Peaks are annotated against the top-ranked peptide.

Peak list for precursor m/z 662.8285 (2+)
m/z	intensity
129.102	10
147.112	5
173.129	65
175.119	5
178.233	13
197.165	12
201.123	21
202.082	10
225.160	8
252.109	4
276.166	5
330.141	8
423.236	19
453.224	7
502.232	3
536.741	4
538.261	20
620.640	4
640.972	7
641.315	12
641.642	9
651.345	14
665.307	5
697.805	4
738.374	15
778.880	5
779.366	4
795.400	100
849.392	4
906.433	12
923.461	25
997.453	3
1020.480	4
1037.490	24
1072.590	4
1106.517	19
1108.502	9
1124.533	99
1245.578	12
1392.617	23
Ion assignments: a2+ at 173.13 | y1+ at 175.12 | b2+ at 201.12 | int(SN) at 202.08 | y2+ at 276.17 | int(SNQ) at 330.14 | y3+ at 423.24 | y8-H2O++ at 453.22 | y4+ at 538.26 | y5+ at 651.35 | y6+ at 738.37 | y7+ at 795.40 | y8-NH3+ at 906.43 | y8+ at 923.46 | y9-NH3+ at 1020.48 | y9+ at 1037.49 | y10-H2O+ at 1106.52 | y10+ at 1124.53
Proposed peptides: {"SISNQGSLDFTR": 0.99}
PTMs: none
Theoretical neutral mass: 1323.6419 Da
Error: +0.4 ppm
Intensity explained: 74%
Cleavages seen: 10 of 11
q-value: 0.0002
Observed mass: 1323.642 Da
Order not fixed by the main ion series: S1-I2

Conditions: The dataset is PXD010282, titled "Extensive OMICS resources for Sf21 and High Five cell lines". Organisms in this study: Spodoptera frugiperda and Trichoplusia ni. Sample details: strain: High Five; material: cells; extract: tryptic peptides, high pH reversed-phase prefractionated; method: MaxQuant Andromeda peak list, HCD FTMS. Proteolysis was carried out with trypsin. Note that fragments of known charge are reported as if singly charged.